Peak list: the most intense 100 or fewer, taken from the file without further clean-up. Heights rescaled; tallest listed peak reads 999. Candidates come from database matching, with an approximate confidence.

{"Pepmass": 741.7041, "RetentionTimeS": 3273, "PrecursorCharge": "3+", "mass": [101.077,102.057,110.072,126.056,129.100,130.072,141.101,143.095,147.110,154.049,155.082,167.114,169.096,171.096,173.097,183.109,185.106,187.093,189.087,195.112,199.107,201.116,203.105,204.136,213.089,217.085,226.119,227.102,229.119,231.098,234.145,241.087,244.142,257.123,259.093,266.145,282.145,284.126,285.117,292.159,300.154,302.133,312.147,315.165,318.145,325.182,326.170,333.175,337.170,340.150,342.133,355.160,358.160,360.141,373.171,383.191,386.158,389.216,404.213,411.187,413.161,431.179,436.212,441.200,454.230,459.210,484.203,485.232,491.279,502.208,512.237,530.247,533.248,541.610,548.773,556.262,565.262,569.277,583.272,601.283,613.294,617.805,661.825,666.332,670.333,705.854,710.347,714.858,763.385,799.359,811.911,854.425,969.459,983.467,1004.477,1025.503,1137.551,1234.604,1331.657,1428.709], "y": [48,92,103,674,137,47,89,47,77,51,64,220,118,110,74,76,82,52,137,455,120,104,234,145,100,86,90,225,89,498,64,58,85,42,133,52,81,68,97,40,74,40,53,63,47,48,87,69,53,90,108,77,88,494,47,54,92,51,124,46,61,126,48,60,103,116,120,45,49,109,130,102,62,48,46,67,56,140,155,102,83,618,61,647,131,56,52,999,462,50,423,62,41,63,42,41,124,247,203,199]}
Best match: TEEVAAPPPPPPAAVEHEAEGK
Match probability: 99%
Modifications: none | Chemical formula: C98H151N25O34 | Theoretical neutral mass: 2222.0855 Da | Precursor error: +2.2 ppm | Stretches of unproven order: T1-E2, P12-A13, A14-V15, E16-H17, G21-K22
Fragment ions:
204.136 → y(2)
333.175 → y(3)
404.213 → y(4)
533.248 → y(5)
799.359 → y(7)
969.459 → y(9)
485.232 → y(9)++
1137.551 → y(11)
569.277 → y(11)++
1234.604 → y(12)
617.805 → y(12)++
1331.657 → y(13)
666.332 → y(13)++
1428.709 → y(14)
714.858 → y(14)++
763.385 → y(15)++
811.911 → y(16)++
231.098 → b(2)
360.141 → b(3)
459.210 → b(4)
530.247 → b(5)
601.283 → b(6)
315.165 → y(3)-H2O
705.854 → y(14)-H2O++
213.089 → b(2)-H2O
342.133 → b(3)-H2O
441.200 → b(4)-H2O
512.237 → b(5)-H2O
583.272 → b(6)-H2O
203.105 → a(2)
141.101 → internal AP-CO
169.096 → internal AP
195.112 → internal PP
229.119 → internal EV
259.093 → internal EE
282.145 → internal EVA-H2O
300.154 → internal EVA
340.150 → internal EEV-H2O
358.160 → internal EEV
389.216 → internal PPPP
110.072 → imm. H

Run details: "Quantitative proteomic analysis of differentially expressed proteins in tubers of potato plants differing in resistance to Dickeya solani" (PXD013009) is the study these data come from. The sample derives from Solanum tuberosum. The sample: material: tuber tissue. Protein digestion was performed with trypsin. Run on Q Exactive.